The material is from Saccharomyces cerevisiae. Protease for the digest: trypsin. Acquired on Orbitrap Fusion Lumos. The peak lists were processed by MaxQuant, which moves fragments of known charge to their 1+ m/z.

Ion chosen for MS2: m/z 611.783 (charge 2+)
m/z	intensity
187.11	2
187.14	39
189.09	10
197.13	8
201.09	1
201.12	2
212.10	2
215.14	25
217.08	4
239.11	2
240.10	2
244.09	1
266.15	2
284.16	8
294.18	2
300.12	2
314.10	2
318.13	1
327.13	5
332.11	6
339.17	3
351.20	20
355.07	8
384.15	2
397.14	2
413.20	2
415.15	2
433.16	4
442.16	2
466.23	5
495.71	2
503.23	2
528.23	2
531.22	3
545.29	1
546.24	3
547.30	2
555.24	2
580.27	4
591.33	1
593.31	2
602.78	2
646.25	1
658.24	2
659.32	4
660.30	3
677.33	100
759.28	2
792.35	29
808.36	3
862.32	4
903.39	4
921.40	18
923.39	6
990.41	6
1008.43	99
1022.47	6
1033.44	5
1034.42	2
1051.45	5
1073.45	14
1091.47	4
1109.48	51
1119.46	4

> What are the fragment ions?
y2 +FK	294.18
y3 +G	351.20
y4 +D	466.23
y5 +N	580.27
y6 +P	677.33
y6^2+	339.17
y7 +D	792.35
y8 +E	921.40
y9 +S	1008.43
y10 +T	1109.48
y10^2+	555.24
b2 +IT	215.14
b5 +SED	546.24
y6-H2O	659.32
y6-NH3	660.30
y8-H2O	903.39
y9-H2O	990.41
y9-H2O^2+	495.71
y10-H2O	1091.47
b2-H2O	197.13
b3-H2O	284.16
b4-H2O	413.20
b5-H2O	528.23
a2	187.14
p-H2O^2+	602.78
TS internal	189.09
PN internal	212.10
SE internal	217.08
TSE-H2O internal	300.12
SED-H2O internal	314.10
TSE internal	318.13
DPN internal	327.13
SED internal	332.11
PNDG internal	384.15
TSED internal	433.16
DPND internal	442.16
PNDGF internal	531.22

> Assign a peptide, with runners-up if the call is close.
{"ITSEDPNDGFK": "99%"}

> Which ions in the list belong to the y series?
y2, y3, y4, y5, y6, y7, y8, y9 and y10.

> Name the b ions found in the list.
b2 and b5.

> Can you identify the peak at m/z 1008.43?
m/z 1008.43 is labelled y9, which refers to the last 9 residues (SEDPNDGFK), charge 1+.

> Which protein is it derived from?
Acetyl-CoA carboxylase (ACC1, Q00955), residues 459 to 469.